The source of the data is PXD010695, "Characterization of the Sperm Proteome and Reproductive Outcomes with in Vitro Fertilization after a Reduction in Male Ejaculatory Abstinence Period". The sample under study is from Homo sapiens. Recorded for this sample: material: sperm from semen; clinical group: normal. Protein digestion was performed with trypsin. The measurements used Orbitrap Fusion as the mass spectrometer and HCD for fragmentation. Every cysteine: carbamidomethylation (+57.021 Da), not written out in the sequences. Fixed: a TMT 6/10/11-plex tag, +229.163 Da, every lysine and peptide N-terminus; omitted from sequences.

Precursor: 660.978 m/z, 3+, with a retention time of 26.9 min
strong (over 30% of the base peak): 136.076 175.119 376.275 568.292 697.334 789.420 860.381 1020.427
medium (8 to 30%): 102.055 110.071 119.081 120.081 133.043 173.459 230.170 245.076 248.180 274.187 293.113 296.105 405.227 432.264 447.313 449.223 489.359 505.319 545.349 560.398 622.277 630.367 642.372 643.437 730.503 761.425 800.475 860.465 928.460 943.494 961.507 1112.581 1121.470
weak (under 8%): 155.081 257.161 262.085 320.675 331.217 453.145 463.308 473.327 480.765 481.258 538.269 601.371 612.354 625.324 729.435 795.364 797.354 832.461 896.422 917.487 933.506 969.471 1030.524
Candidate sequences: {"TTLDEATCYEYMVR": "confident, 99%"}
PTMs: only the fixed ones
Chemical formula: C82[13C]4H134N19[15N]O29S2
Bond coverage: 11 of 13
Protein match: N-acetyllactosaminide beta-1,6-N-acetylglucosaminyl-transferase (GCNT2, Q8N0V5)
Protein positions: 67-80
Protein's organism: Homo sapiens
Neutral mass: 1979.912 Da
Fragment assignments:
  102.055 immonium E
  133.043 immonium C(cam)
  136.076 immonium Y
  175.119 y1
  230.170 cleaved tag
  245.076 int. DE
  257.161 y2-NH3
  262.085 int. TC
  274.187 y2
  293.113 int. YE
  331.217 b1
  405.227 y3
  432.264 b2
  453.145 int. CYE
  545.349 b3
  568.292 y4
  642.372 b4-H2O
  697.334 y5
  761.425 a5
  789.420 b5
  933.506 a7
  943.494 b7-H2O
  961.507 b7
  1020.427 y7
  1121.470 y8
Apparently also in the isolation window: GPEDTAQLAHAVLAK/3 at m/z 660.38, with y1 376.275, y2 447.313, y3 560.398, y5 730.503, b7 928.460, b9 1112.581